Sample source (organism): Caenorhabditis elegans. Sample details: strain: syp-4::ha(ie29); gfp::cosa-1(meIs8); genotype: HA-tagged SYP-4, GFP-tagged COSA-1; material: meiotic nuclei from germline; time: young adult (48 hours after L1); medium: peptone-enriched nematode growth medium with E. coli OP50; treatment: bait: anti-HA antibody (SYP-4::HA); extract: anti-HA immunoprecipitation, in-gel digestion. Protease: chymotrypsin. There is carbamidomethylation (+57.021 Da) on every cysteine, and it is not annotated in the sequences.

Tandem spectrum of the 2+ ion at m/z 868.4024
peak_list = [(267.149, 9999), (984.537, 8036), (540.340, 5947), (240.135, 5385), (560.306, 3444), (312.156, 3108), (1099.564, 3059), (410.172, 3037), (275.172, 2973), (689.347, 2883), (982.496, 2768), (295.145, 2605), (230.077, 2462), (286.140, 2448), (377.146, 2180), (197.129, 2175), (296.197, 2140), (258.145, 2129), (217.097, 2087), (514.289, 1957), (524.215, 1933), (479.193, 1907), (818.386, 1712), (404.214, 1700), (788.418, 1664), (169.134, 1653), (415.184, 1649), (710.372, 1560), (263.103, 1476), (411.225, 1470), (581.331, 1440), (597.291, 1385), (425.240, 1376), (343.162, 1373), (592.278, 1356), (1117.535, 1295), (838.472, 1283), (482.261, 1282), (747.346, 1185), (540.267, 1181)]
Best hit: no reliable match